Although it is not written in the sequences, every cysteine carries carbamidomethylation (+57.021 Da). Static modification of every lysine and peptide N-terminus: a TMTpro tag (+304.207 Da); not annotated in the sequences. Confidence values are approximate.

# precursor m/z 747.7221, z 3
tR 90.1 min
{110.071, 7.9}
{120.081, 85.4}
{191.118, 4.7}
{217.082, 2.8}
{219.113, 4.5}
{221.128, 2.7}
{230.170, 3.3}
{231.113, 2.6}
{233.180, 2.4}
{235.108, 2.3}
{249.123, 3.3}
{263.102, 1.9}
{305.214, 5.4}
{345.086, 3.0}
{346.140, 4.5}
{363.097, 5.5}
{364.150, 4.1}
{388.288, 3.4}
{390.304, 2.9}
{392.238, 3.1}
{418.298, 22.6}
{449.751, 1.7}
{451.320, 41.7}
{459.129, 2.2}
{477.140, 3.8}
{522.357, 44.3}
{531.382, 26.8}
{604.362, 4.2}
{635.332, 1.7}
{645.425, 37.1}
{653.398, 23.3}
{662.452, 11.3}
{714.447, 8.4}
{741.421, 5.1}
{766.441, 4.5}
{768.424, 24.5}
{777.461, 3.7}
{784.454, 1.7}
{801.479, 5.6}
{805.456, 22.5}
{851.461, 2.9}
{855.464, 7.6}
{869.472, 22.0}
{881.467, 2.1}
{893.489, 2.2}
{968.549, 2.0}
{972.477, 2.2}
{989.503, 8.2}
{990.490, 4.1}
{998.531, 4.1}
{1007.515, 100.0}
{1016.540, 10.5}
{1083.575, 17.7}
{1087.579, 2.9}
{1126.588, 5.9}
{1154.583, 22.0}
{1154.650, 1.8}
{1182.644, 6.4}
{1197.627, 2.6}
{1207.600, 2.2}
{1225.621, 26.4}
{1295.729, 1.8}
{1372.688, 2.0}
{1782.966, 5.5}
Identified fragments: 120.081 (imm. F); 191.118 (FA-CO internal); 217.082 (TD internal); 219.113 (FA internal); 221.128 (FT-CO internal); 231.113 (FT-H2O internal); 235.108 (DF-CO internal); 249.123 (FT internal); 263.102 (DF internal); 305.214 (tag ion); 345.086 (CSD-H2O internal); 346.140 (FTD-H2O internal); 363.097 (CSD internal); 364.150 (FTD internal); 390.304 (a1); 418.298 (b1); 451.320 (y1); 477.140 (NCSD internal); 522.357 (y2); 531.382 (b2); 645.425 (b3); 653.398 (y3); 768.424 (y4); 777.461 (a4); 805.456 (b4); 851.461 (y5-H2O); 869.472 (y5); 989.503 (b6-H2O); 990.490 (b6-NH3); 998.531 (y6-H2O); 1007.515 (b6); 1016.540 (y6); 1087.579 (y7); 1126.588 (a7); 1154.583 (b7); 1197.627 (a8); 1207.600 (b8-H2O); 1225.621 (b8); 1372.688 (b9)
Peptide matches:
1. LLNCSDFAFTDMAK (confident, 99%)
Modified residues: only the fixed ones
Calculated monoisotopic mass: 2240.1467 Da
Share of listed intensity explained: 84%
Cleavages seen: 12 of 13
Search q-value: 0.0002
Protein: Vacuolar protein sorting-associated protein 33B (Vps33b, Q63616)
Taxon: Rattus norvegicus
Measured neutral mass: 2240.144 Da
Order taken from the database: S5-D6

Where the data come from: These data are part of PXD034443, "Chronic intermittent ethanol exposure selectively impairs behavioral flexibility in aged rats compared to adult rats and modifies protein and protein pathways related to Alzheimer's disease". The sample analysed here came from Rattus norvegicus. Sample conditions: material: hippocampus; time: aged (70 weeks old at start); tmt mix: ethanol gavage and water gavage rats; fraction: 10. The protease used was trypsin. Measurements were performed with Q Exactive HF as the instrument.